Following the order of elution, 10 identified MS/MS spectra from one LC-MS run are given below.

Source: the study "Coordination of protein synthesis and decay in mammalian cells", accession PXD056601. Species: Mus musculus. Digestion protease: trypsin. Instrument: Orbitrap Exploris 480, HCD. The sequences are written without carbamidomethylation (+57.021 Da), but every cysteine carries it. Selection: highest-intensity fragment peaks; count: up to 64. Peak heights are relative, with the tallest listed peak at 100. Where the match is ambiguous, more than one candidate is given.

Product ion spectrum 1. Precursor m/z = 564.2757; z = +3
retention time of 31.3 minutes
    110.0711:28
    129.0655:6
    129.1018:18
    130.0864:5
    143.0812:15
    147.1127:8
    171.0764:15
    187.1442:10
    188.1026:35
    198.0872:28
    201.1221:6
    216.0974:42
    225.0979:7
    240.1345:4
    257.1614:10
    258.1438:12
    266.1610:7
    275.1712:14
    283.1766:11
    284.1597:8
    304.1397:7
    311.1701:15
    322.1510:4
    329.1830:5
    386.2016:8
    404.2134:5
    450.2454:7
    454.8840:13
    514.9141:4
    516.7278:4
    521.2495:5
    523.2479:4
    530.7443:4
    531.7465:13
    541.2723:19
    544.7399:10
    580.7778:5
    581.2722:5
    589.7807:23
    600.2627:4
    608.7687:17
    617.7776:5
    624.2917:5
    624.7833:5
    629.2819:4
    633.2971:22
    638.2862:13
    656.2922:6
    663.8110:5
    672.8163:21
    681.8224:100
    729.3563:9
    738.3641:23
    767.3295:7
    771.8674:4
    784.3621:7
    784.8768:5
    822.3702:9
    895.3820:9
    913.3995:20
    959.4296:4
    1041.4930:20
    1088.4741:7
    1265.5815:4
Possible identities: {"NTLPSHKEQDHEQK": "secure"}
PTMs: none
Calculated mass: 1689.8071 Da
Error: -1.1 ppm
Intensity explained: 77%
Backbone bonds with an ion: 12 of 13
Annotation: H immonium (110.0711) | y_1-H2O (129.1018) | y_1-NH3 (130.0864) | y_1 (147.1127) | a_2 (188.1026) | b_2-H2O (198.0872) | b_2 (216.0974) | internal-SH (225.0979) | y_2-H2O (257.1614) | y_2-NH3 (258.1438) | internal-HK (266.1610) | y_2 (275.1712) | internal-PSH-H2O (304.1397) | b_3-H2O (311.1701) | internal-PSH (322.1510) | b_3 (329.1830) | y_3-H2O (386.2016) | y_3 (404.2134) | internal-PSHK (450.2454) | y_11+++ (454.8840) | y_8++ (521.2495) | y_4 (541.2723) | y_9-H2O++ (580.7778) | y_9-NH3++ (581.2722) | y_9++ (589.7807) | y_10-H2O++ (624.2917) | y_10-NH3++ (624.7833) | y_10++ (633.2971) | y_5-H2O (638.2862) | y_5 (656.2922) | y_11-H2O++ (672.8163) | y_11++ (681.8224) | y_12-H2O++ (729.3563) | y_12++ (738.3641) | y_6-NH3 (767.3295) | y_6 (784.3621) | y_7-H2O (895.3820) | y_7 (913.3995) | y_8 (1041.4930) | y_10 (1265.5815)

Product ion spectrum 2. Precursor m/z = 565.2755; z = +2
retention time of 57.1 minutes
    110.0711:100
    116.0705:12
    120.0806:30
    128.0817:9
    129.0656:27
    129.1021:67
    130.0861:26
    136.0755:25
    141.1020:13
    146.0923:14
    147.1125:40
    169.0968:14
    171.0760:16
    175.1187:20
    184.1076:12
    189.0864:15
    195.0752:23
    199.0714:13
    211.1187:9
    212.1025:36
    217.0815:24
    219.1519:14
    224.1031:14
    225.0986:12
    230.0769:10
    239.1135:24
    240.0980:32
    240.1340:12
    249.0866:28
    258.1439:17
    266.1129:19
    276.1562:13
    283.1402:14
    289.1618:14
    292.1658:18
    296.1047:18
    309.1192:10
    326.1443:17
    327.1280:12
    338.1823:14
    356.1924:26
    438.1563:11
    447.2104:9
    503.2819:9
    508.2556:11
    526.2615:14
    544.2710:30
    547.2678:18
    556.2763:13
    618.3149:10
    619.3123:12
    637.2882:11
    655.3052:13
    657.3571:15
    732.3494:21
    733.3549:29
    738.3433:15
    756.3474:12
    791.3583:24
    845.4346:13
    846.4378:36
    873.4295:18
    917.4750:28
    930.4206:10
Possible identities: {"QQSEISTHSI": "probable"}
PTMs: none
Calculated mass: 1128.5411 Da
Error: -4.1 ppm
Intensity explained: 28%
Backbone bonds with an ion: 4 of 9
Annotation: H immonium (110.0711) | b_2-H2O (239.1135) | b_2-NH3 (240.0980) | b_3-H2O (326.1443) | b_3-NH3 (327.1280) | y_3-H2O (338.1823) | y_3 (356.1924) | b_8-H2O++ (447.2104) | y_5-H2O (526.2615) | y_5 (544.2710) | parent-H2O++ (556.2763) | b_6-H2O (655.3052) | y_6 (657.3571) | b_7-H2O (756.3474) | y_8 (873.4295)

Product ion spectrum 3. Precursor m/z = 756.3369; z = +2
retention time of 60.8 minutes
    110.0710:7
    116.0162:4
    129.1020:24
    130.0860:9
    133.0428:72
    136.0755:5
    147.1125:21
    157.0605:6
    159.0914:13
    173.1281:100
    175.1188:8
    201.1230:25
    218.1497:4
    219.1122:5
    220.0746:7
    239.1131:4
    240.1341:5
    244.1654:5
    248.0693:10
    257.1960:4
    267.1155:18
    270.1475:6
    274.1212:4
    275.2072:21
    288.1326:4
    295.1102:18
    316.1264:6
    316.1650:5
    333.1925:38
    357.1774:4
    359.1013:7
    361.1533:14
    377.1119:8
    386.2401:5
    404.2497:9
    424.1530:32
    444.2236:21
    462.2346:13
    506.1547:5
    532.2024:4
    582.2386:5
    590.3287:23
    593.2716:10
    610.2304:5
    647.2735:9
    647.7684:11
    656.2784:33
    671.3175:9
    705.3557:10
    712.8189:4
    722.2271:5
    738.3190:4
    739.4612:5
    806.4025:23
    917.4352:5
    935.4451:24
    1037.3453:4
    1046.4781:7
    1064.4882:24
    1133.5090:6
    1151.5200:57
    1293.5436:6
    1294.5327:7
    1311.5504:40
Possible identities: {"SLCSEETDWEKK": "secure"}
PTMs: only the fixed ones
Calculated mass: 1510.6610 Da
Error: -1.1 ppm
Intensity explained: 75%
Backbone bonds with an ion: 11 of 11
Annotation: y_1-H2O (129.1020) | y_1-NH3 (130.0860) | C(cam) immonium (133.0428) | y_1 (147.1125) | W immonium (159.0914) | a_2 (173.1281) | b_2 (201.1230) | internal-CS-CO (220.0746) | internal-CS (248.0693) | y_2-H2O (257.1960) | internal-LC (274.1212) | y_2 (275.2072) | internal-WE-CO (288.1326) | internal-WE (316.1264) | internal-CSE-H2O (359.1013) | b_3 (361.1533) | internal-CSE (377.1119) | y_3-H2O (386.2401) | y_3 (404.2497) | internal-WEK (444.2236) | internal-CSEE (506.1547) | internal-ETDW (532.2024) | y_4 (590.3287) | y_10-H2O++ (647.2735) | y_10-NH3++ (647.7684) | y_10++ (656.2784) | y_5 (705.3557) | y_11++ (712.8189) | y_6 (806.4025) | y_7-H2O (917.4352) | y_7 (935.4451) | y_8-H2O (1046.4781) | y_8 (1064.4882) | y_9-H2O (1133.5090) | y_9 (1151.5200) | y_10-H2O (1293.5436) | y_10-NH3 (1294.5327) | y_10 (1311.5504)

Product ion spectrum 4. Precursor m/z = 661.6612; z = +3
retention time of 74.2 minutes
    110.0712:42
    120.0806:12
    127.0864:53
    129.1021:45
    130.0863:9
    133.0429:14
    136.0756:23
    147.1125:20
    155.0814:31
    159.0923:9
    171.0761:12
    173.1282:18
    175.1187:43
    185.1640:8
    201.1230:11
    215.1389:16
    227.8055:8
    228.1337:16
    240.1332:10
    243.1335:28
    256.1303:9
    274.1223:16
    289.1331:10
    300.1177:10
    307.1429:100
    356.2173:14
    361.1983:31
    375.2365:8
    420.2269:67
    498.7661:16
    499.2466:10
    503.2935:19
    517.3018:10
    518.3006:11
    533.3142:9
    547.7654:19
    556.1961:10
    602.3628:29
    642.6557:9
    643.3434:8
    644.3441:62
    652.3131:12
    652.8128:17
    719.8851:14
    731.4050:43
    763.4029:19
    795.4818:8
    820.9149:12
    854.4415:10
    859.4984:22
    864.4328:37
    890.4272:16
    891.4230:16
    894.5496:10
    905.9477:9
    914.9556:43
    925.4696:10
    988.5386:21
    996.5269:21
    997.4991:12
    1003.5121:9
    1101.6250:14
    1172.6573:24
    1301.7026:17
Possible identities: {"GPTSDSHEALEKEVQSLR": "secure"}
PTMs: none
Calculated mass: 1981.9705 Da
Error: -4.4 ppm
Intensity explained: 40%
Backbone bonds with an ion: 16 of 17
Annotation: H immonium (110.0712) | a_2 (127.0864) | b_2 (155.0814) | y_1 (175.1187) | a_3 (228.1337) | b_3 (256.1303) | y_3 (375.2365) | y_4 (503.2935) | y_5 (602.3628) | y_17+++ (642.6557) | y_12++ (719.8851) | y_6 (731.4050) | y_13++ (763.4029) | y_14++ (820.9149) | y_7 (859.4984) | y_15++ (864.4328) | y_16-H2O++ (905.9477) | y_16++ (914.9556) | y_8 (988.5386) | y_9 (1101.6250) | y_10 (1172.6573) | y_11 (1301.7026)

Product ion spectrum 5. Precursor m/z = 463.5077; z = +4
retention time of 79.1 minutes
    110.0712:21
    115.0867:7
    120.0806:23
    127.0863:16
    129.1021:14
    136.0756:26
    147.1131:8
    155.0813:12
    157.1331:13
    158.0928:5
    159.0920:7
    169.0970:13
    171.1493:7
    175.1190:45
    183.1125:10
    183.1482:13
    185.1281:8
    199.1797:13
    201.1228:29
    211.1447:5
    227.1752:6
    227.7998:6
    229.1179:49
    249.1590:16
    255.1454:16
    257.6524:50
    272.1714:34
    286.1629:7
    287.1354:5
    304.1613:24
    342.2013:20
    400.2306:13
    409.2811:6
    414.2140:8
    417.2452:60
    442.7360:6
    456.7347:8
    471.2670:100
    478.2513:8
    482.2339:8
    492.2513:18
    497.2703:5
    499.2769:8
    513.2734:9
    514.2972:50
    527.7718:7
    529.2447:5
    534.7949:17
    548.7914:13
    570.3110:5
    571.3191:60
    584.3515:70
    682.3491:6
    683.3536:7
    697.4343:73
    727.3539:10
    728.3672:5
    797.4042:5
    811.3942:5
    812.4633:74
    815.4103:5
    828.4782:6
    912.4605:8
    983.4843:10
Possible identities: {"YIHDKSPAIAALGPIER": "secure"}
PTMs: none
Calculated mass: 1850.0050 Da
Error: -1.8 ppm
Intensity explained: 35%
Backbone bonds with an ion: 10 of 16
Annotation: H immonium (110.0712) | Y immonium (136.0756) | y_1-NH3 (158.0928) | y_1 (175.1190) | a_2 (249.1590) | y_4++ (257.6524) | y_5++ (286.1629) | y_2-NH3 (287.1354) | y_2 (304.1613) | b_3 (414.2140) | y_3 (417.2452) | b_8++ (456.7347) | y_4-NH3 (497.2703) | b_9++ (513.2734) | y_4 (514.2972) | b_4 (529.2447) | b_10++ (548.7914) | y_5 (571.3191) | b_8 (912.4605)
Probably co-isolated: IDLLAQPR (2+, m/z 463.28): b_2 (229.1179) | y_2 (272.1714) | b_3 (342.2013) | y_3 (400.2306) | y_4 (471.2670) | y_5 (584.3515) | y_6 (697.4343) | y_7 (812.4633)

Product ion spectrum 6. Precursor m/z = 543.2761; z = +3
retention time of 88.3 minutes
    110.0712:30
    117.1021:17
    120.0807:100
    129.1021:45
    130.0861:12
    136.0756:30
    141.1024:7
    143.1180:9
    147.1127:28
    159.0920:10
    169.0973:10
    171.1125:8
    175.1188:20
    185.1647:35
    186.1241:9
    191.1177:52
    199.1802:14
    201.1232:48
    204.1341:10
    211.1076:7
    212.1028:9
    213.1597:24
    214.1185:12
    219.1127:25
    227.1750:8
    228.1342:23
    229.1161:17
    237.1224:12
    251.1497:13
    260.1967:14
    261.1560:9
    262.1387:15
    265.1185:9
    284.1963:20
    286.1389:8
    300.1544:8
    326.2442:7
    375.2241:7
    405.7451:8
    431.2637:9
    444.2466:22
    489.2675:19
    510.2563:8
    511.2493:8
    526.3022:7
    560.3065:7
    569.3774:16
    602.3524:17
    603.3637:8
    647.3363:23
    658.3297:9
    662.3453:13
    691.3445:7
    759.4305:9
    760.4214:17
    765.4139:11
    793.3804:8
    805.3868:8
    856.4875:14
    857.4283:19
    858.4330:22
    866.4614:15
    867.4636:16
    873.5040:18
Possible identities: {"VNVEAPNVNMEGLGGK": "probable"}
PTMs: none
Calculated mass: 1626.8036 Da
Error: +1.8 ppm
Intensity explained: 15%
Backbone bonds with an ion: 9 of 15
Annotation: y_1-H2O (129.1021) | y_1-NH3 (130.0861) | y_1 (147.1127) | a_2 (186.1241) | y_2 (204.1341) | b_2 (214.1185) | y_3 (261.1560) | y_5 (431.2637) | y_15+++ (510.2563) | y_6 (560.3065) | y_7 (691.3445) | y_8 (805.3868)
Probably co-isolated: LVLLGESAVGK (2+, m/z 543.33): b_2 (213.1597) | b_3 (326.2442) | y_7 (647.3363) | y_8 (760.4214) | y_9 (873.5040)

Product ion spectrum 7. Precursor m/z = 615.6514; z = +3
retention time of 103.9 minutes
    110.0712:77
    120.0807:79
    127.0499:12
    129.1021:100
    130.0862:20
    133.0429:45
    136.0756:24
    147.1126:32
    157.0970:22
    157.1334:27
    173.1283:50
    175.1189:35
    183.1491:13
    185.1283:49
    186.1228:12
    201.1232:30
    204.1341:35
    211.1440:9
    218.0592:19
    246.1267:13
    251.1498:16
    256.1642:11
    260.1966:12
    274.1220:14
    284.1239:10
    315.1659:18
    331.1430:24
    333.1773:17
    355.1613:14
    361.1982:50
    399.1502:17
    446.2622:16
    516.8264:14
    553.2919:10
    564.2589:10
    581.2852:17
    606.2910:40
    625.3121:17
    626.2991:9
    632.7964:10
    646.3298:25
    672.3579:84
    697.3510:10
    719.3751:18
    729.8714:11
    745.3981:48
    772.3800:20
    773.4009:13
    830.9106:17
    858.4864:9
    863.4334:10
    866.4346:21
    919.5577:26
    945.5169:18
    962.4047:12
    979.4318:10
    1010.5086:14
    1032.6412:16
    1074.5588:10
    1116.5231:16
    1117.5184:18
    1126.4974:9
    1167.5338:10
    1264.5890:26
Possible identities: {"IAAMDPIICTALREDR": "probable"}
PTMs: only the fixed ones
Calculated mass: 1843.9284 Da
Error: +2.1 ppm
Intensity explained: 20%
Backbone bonds with an ion: 6 of 15
Annotation: C(cam) immonium (133.0429) | a_2 (157.1334) | y_1 (175.1189) | b_2 (185.1283) | b_3 (256.1642) | y_11++ (672.3579) | y_12++ (729.8714) | y_14++ (830.9106) | y_15++ (866.4346)
Probably co-isolated: CGIIHPGEDFLCLEGK (3+, m/z 615.62): y_1 (147.1126) | y_2 (204.1341) | b_2 (218.0592) | b_3 (331.1430) | y_3 (333.1773) | y_4 (446.2622) | b_5 (581.2852) | y_5 (606.2910) | y_6 (719.3751) | b_9 (979.4318) | b_10 (1126.4974) | y_10 (1167.5338) | y_11 (1264.5890)

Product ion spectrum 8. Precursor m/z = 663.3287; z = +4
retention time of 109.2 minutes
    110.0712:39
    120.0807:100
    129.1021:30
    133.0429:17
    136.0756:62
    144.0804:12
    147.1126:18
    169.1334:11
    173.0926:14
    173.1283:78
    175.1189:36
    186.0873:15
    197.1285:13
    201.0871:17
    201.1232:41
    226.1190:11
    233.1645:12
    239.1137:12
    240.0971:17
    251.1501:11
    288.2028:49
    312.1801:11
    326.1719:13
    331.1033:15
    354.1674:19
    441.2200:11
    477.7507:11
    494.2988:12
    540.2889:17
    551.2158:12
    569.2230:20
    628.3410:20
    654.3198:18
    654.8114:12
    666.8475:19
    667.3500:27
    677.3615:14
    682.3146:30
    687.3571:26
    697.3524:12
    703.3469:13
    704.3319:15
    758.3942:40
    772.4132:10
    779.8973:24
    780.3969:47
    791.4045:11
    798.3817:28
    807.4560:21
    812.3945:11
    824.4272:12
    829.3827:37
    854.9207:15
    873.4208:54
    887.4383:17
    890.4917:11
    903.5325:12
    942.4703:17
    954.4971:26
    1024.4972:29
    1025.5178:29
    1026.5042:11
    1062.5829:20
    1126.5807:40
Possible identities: {"HSENTLFIISDAANLHEFHADLR": "secure"}
PTMs: none
Calculated mass: 2649.2936 Da
Error: -3.0 ppm
Intensity explained: 32%
Backbone bonds with an ion: 10 of 22
Annotation: H immonium (110.0712) | F immonium (120.0807) | y_1 (175.1189) | y_2 (288.2028) | b_5-H2O (551.2158) | a_6 (654.3198) | b_6 (682.3146) | y_12++ (697.3524) | y_6 (758.3942) | y_14++ (798.3817) | b_7 (829.3827) | y_15++ (854.9207) | y_7 (887.4383) | b_8 (942.4703) | y_8 (1024.4972)

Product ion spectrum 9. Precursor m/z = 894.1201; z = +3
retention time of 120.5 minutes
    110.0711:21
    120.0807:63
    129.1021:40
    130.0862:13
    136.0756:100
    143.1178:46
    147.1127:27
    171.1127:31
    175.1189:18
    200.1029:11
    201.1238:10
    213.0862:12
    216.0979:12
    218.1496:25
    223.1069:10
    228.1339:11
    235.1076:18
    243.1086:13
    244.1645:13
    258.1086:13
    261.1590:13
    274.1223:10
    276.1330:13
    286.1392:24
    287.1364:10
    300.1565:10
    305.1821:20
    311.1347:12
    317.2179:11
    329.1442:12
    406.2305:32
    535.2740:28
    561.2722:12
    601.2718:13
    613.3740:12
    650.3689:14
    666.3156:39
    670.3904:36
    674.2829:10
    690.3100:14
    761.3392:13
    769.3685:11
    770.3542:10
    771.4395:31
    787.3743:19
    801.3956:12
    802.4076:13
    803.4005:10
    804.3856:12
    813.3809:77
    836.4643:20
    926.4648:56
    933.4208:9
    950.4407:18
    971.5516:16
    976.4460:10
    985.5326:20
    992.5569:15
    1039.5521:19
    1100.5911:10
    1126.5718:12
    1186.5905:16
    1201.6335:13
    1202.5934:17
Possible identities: {"QGAACSVLYLTSVETESLTGPQAVAK": "probable"}
PTMs: only the fixed ones
Calculated mass: 2679.3425 Da
Error: -1.5 ppm
Intensity explained: 34%
Backbone bonds with an ion: 12 of 25
Annotation: y_1-H2O (129.1021) | y_1-NH3 (130.0862) | Y immonium (136.0756) | y_1 (147.1127) | internal-GAA (200.1029) | y_2-NH3 (201.1238) | y_2 (218.1496) | b_4-NH3 (311.1347) | y_3 (317.2179) | y_6 (613.3740) | y_7 (670.3904) | b_7 (674.2829) | b_8-H2O (769.3685) | b_8-NH3 (770.3542) | y_8 (771.4395) | b_8 (787.3743) | b_9-NH3 (933.4208) | b_9 (950.4407) | y_10 (971.5516) | y_11 (1100.5911) | y_12 (1201.6335)

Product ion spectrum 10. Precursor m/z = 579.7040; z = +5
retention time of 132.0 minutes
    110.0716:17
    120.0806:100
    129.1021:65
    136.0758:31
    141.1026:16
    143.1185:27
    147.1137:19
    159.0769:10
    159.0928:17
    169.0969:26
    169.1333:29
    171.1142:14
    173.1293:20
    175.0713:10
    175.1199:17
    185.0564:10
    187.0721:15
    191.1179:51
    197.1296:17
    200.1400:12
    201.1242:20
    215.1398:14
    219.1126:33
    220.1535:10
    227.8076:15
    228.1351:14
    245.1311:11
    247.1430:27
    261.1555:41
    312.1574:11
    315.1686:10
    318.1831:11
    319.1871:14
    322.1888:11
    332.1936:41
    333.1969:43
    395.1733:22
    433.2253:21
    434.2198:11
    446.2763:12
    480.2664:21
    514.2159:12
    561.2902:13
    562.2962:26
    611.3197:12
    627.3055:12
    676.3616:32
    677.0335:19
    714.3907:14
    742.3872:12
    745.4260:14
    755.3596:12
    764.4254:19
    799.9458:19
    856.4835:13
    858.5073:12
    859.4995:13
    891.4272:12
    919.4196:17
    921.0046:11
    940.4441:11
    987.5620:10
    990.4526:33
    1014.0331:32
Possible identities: {"DSDPVLAGIGEEIAHFQKELEELKAR": "probable"}
PTMs: none
Calculated mass: 2893.4822 Da
Error: +0.5 ppm
Intensity explained: 30%
Backbone bonds with an ion: 12 of 25
Annotation: H immonium (110.0716) | F immonium (120.0806) | a_2 (175.0713) | y_1 (175.1199) | b_2-H2O (185.0564) | internal-GIG (228.1351) | internal-DPV (312.1574) | internal-IAH (322.1888) | b_5 (514.2159) | b_6 (627.3055) | y_17+++ (676.3616) | y_6 (745.4260) | b_8 (755.3596) | y_12++ (764.4254) | y_13++ (799.9458) | y_14++ (856.4835) | y_7 (858.5073) | y_15++ (921.0046) | y_8 (987.5620) | y_17++ (1014.0331)